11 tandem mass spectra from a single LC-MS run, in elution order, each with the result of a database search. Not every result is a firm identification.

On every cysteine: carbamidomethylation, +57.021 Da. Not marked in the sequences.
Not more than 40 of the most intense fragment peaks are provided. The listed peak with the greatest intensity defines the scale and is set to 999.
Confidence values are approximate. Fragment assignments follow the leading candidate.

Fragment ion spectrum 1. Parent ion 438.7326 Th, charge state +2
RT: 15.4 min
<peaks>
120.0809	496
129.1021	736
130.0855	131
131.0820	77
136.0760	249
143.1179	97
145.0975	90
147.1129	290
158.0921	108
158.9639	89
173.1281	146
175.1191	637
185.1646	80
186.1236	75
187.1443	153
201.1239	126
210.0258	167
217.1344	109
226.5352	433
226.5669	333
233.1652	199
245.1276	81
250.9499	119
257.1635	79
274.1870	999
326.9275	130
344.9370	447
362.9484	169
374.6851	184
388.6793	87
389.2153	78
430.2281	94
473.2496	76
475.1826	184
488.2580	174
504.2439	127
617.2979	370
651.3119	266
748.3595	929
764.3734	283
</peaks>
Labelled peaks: [(120.0809, "imm. F"), (158.0921, "y1-NH3"), (175.1191, "y1"), (217.1344, "int PF-CO"), (245.1276, "int PF"), (257.1635, "y2-NH3"), (274.1870, "y2"), (374.6851, "y6++"), (389.2153, "y3"), (475.1826, "int PFDD"), (488.2580, "b4"), (504.2439, "y4"), (651.3119, "y5"), (748.3595, "y6")]
First choice: KPFDDVR
Assignment confidence: good, 95%
PTMs: none
Explained intensity: 46%
Bonds covered: 6 of 6
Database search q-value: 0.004
Stretches of unproven order: none

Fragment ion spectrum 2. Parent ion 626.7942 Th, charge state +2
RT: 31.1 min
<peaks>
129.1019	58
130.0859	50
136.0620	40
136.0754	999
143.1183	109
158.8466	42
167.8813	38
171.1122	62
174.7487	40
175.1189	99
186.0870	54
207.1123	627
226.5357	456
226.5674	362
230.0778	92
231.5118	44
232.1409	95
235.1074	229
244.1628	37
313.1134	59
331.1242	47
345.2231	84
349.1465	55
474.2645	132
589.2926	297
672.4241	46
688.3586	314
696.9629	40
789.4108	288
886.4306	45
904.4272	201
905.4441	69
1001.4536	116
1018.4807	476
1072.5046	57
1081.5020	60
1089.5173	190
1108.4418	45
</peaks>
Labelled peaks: [(136.0754, "imm. Y"), (175.1189, "y1"), (186.0870, "int AN"), (207.1123, "a2"), (230.0778, "int ND"), (235.1074, "b2"), (349.1465, "b3"), (789.4108, "y6"), (886.4306, "y7-H2O"), (904.4272, "y7"), (1001.4536, "y8-NH3"), (1018.4807, "y8"), (1072.5046, "y9-NH3"), (1089.5173, "y9")]
First choice: YANDPAWIM[Oxidation]R
Assignment confidence: fair, 75%

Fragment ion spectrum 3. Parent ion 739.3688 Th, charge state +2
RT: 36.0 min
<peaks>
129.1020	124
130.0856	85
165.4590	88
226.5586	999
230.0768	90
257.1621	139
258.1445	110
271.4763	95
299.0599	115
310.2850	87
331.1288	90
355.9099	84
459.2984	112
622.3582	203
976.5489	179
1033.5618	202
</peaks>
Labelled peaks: [(129.1020, "y1-H2O"), (130.0856, "y1-NH3"), (230.0768, "b3"), (257.1621, "y2-H2O"), (258.1445, "y2-NH3"), (331.1288, "b4"), (976.5489, "y9"), (1033.5618, "y10")]
First choice: GGDTNGPAAVYSIQK
Assignment confidence: good, 90%
PTMs: none
Explained intensity: 36%
Bonds covered: 4 of 14
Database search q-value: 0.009
Stretches of unproven order: G1-D3, P7-K15

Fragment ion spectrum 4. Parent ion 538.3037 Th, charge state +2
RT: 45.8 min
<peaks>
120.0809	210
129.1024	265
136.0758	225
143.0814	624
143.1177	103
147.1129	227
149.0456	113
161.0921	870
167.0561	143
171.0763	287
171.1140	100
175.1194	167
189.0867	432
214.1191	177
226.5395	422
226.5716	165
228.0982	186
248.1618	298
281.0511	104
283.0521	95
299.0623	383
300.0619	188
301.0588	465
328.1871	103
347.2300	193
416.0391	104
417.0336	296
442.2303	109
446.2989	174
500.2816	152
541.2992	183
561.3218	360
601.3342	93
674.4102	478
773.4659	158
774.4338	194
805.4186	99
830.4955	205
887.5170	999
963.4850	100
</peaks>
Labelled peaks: [(129.1024, "y1-H2O"), (147.1129, "y1"), (161.0921, "a2"), (171.0763, "b2-H2O"), (189.0867, "b2"), (214.1191, "int GGV"), (228.0982, "b3-H2O"), (248.1618, "y2"), (328.1871, "int VLD"), (347.2300, "y3"), (446.2989, "y4"), (561.3218, "y5"), (674.4102, "y6"), (773.4659, "y7"), (830.4955, "y8"), (887.5170, "y9")]
First choice: STGGVLDVVTK
Assignment confidence: firm, 99%
PTMs: none
Explained intensity: 53%
Bonds covered: 9 of 10
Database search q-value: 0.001
Stretches of unproven order: S1-T2

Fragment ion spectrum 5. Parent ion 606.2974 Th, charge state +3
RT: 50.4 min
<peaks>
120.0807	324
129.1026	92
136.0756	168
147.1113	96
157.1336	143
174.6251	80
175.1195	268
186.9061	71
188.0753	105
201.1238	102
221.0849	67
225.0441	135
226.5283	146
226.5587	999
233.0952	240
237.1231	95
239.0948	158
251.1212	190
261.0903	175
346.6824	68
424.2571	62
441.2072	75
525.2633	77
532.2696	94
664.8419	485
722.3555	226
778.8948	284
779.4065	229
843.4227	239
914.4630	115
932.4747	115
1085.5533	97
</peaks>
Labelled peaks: [(175.1195, "y1"), (233.0952, "a2"), (261.0903, "b2"), (532.2696, "y4"), (664.8419, "y11++"), (722.3555, "y12++"), (778.8948, "y13++"), (843.4227, "y14++"), (1085.5533, "y9")]
First choice: MEIDSRPVEIDEVER
Assignment confidence: firm, 98%
PTMs: none
Explained intensity: 36%
Bonds covered: 7 of 14
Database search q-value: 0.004
Stretches of unproven order: S5-R6, P7-D11, E12-E14

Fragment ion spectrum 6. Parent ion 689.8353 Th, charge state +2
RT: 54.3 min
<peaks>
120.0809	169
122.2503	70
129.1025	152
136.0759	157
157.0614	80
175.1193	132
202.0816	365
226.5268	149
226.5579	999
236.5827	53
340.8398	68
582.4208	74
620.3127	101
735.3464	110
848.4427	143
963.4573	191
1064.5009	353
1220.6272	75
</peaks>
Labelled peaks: [(175.1193, "y1"), (202.0816, "b2"), (620.3127, "y5"), (735.3464, "y6"), (848.4427, "y7"), (963.4573, "y8"), (1064.5009, "y9")]
First choice: SNITDLDACITR
Assignment confidence: firm, 99%
PTMs: only the fixed ones
Explained intensity: 41%
Bonds covered: 7 of 11
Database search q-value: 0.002
Stretches of unproven order: S1-N2, A8-T11

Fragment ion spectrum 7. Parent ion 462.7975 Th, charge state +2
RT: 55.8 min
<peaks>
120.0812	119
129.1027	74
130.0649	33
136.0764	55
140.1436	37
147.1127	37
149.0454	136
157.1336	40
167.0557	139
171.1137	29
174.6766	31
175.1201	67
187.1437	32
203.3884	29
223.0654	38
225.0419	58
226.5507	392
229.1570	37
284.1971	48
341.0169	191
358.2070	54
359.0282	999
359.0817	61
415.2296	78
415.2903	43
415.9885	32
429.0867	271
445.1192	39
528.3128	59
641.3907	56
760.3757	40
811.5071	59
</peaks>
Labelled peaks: [(129.1027, "y1-H2O"), (147.1127, "y1"), (171.1137, "b2"), (284.1971, "b3"), (358.2070, "y4"), (415.2296, "y5"), (528.3128, "y6"), (641.3907, "y7"), (811.5071, "y9")]
First choice: IGLLIGPGGK
Assignment confidence: good, 90%
PTMs: none
Explained intensity: 14%
Bonds covered: 7 of 9
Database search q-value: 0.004
Stretches of unproven order: P7-G9

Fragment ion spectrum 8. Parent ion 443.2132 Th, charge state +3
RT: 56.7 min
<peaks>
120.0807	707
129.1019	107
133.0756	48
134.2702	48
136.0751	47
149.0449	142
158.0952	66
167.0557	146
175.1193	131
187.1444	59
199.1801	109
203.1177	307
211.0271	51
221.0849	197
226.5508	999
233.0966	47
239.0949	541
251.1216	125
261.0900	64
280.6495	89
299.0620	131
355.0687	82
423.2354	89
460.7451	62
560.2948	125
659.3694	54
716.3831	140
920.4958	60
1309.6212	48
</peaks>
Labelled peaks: [(120.0807, "imm. F"), (158.0952, "y1-NH3"), (175.1193, "y1"), (203.1177, "y3-H2O++"), (251.1216, "a2"), (280.6495, "y4++"), (423.2354, "y3"), (460.7451, "y8++"), (560.2948, "y4"), (659.3694, "y5"), (716.3831, "y6")]
First choice: FMEGFGVHTFR
Assignment confidence: firm, 99%
PTMs: none
Explained intensity: 39%
Bonds covered: 6 of 10
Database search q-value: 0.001
Stretches of unproven order: F1-E3, G4-F5, T9-F10

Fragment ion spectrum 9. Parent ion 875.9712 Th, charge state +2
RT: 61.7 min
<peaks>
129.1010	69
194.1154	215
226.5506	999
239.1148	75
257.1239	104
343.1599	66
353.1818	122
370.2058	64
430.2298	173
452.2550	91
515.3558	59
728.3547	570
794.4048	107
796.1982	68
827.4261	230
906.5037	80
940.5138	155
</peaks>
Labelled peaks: [(129.1010, "y1-H2O"), (239.1148, "b2-H2O"), (257.1239, "b2"), (343.1599, "int DNL"), (353.1818, "b3-NH3"), (370.2058, "b3"), (430.2298, "y4"), (452.2550, "b4-NH3"), (728.3547, "y7"), (794.4048, "b7-NH3"), (827.4261, "y8"), (906.5037, "b8-H2O"), (940.5138, "y9")]
First choice: QQIVDNLIVPSNPDAK
Assignment confidence: good, 90%
PTMs: none
Explained intensity: 59%
Bonds covered: 6 of 15
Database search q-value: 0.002
Stretches of unproven order: V4-L7, P10-N12, P13-K16

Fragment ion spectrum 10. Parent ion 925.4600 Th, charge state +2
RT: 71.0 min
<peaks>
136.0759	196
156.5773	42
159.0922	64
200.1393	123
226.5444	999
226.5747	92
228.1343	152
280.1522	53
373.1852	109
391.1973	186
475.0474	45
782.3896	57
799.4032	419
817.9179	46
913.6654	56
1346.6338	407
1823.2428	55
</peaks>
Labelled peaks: [(136.0759, "imm. Y"), (200.1393, "a2"), (228.1343, "b2"), (373.1852, "b3-H2O"), (391.1973, "b3"), (1346.6338, "b12")]
First choice: LNYIDAQDNVISLEDK
Assignment confidence: tentative, 60%

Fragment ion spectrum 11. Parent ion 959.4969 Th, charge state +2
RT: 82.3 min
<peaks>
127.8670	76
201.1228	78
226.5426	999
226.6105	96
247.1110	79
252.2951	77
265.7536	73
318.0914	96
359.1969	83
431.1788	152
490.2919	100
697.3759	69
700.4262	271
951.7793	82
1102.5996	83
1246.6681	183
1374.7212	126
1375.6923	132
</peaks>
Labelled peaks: [(201.1228, "b2"), (318.0914, "int SDD"), (359.1969, "y3-H2O"), (431.1788, "b4"), (490.2919, "y4"), (700.4262, "y6"), (1102.5996, "y10"), (1246.6681, "y12"), (1374.7212, "y14")]
First choice: LSDDLGAGSMTGLPIIETK
Assignment confidence: good, 90%
PTMs: none
Explained intensity: 41%
Bonds covered: 7 of 18
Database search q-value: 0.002
Stretches of unproven order: L1-S2, G6-A7, G8-S9, M10-L13, P14-I15, I16-K19

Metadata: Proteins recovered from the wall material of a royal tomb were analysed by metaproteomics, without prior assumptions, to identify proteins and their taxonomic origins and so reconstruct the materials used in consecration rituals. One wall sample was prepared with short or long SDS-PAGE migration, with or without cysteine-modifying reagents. Conditions of this sample: material: tomb wall material. Digestion of the proteins employed trypsin. Fragmentation was carried out by HCD, with Orbitrap Exploris 480 as the instrument.